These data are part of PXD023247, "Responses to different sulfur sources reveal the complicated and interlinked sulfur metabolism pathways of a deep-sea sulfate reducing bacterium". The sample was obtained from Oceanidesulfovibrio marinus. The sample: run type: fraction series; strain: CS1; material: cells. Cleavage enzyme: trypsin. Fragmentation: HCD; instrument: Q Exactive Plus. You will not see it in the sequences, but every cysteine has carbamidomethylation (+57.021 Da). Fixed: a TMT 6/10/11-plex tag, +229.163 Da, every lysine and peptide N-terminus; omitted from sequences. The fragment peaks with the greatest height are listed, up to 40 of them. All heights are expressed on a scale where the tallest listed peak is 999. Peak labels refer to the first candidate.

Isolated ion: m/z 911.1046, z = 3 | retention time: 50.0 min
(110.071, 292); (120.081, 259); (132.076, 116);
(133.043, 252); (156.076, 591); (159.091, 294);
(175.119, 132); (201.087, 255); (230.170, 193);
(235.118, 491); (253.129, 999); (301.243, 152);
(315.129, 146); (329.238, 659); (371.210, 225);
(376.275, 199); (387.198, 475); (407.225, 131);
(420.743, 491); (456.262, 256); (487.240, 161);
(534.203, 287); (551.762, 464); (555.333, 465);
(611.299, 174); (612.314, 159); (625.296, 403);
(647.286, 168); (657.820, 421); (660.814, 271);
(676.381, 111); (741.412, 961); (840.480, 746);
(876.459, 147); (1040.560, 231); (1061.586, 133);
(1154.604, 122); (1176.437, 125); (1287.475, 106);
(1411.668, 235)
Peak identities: 175.119 (y1 +R), 387.198 (y3 +PD), 1411.668 (y13), 676.381 (b4), 407.225 (b5(2+) +H), 487.240 (b6(2+) +C), 551.762 (b7(2+) +E), 625.296 (b8(2+) +F), 660.814 (b9(2+) +A), 110.071 (immonium H), 120.081 (immonium F), 133.043 (immonium C(cam)), 230.170 (whole tag)
Assignment: GLEFHCEFAPDLAEDLVGDPDR, strong, 90%
Elemental formula: C117[13C]4H180N29[15N]O40S | Calculated mass: 2730.2798 Da | Mass error: +4.4 ppm | Explained intensity: 27% | Observed mass: 2730.292 Da | Order taken from the database: G1-F4, P10-D19, P20-D21